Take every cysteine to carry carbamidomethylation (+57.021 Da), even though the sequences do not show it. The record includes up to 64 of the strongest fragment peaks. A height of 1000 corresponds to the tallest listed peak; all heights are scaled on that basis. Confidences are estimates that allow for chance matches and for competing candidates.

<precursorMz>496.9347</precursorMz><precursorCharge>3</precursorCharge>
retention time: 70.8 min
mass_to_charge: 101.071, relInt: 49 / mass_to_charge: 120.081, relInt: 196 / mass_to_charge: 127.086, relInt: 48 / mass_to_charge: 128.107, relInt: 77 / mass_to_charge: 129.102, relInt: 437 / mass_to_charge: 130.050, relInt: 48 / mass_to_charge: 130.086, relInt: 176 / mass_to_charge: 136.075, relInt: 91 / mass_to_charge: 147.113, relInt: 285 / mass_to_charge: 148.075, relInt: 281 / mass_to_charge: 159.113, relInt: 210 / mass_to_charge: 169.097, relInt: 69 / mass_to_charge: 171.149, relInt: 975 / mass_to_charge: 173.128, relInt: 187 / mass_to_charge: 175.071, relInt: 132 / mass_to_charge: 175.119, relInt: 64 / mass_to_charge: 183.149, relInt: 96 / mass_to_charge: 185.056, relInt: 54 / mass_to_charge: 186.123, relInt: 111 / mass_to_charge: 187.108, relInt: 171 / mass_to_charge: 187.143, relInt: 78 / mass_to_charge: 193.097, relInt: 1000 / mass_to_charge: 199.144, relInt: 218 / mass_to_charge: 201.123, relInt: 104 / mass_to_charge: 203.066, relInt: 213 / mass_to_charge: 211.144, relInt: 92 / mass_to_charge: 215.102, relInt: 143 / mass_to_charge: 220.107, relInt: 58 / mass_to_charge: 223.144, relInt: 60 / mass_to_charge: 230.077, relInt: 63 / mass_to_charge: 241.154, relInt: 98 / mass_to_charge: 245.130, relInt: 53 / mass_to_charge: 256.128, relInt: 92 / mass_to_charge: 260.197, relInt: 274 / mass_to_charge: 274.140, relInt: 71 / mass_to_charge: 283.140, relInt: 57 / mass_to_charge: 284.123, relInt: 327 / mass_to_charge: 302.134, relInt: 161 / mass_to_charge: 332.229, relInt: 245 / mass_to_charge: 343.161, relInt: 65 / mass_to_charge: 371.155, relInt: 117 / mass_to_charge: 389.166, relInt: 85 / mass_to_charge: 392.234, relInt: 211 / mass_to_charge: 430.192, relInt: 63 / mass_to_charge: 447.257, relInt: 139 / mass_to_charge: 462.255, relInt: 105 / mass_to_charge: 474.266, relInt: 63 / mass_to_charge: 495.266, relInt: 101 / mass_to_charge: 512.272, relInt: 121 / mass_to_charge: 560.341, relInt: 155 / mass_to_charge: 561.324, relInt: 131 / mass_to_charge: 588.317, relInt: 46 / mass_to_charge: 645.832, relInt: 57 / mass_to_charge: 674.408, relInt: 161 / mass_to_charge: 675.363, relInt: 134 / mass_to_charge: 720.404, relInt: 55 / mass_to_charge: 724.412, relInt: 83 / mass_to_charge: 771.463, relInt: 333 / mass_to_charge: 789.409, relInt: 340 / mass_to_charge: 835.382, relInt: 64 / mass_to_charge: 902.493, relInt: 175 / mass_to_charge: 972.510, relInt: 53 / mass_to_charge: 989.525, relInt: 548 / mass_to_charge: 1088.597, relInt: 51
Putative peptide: VVDSVSLNDLDGKK
Probability correct: 99%
Chemical formula: C63H109N17O24
Calculated mass: 1487.7831 Da
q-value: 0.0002
From protein: Iron-binding zinc finger CDGSH type domain-containing protein (D9Q98_003208, A0A9D4TSB6)
Residues: 48-61
Taxon: Chlorella vulgaris
Stretches of unproven order: G12-K13
Interpreted peaks: {"129.102": "y1-H2O", "130.086": "y1-NH3", "147.113": "y1", "171.149": "a2", "199.144": "b2", "256.128": "SVS-H2O internal", "274.140": "SVS internal", "284.123": "VDS-H2O internal", "302.134": "VDS internal", "332.229": "y3", "343.161": "LND internal", "389.166": "DSVS internal", "430.192": "SLND internal", "447.257": "y4", "495.266": "y9^2", "560.341": "y5", "588.317": "y11^2", "645.832": "y12^2", "675.363": "y6", "789.409": "y7", "902.493": "y8", "989.525": "y9", "1088.597": "y10"}

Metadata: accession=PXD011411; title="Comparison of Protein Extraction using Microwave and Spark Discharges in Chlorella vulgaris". The biological source of the sample is Chlorella vulgaris. The sample: material: whole cells; treatment: spark discharge; extract: pellet; time: directly processed. The peptides result from digestion with trypsin. Fragmentation by HCD; spectra measured on Q Exactive.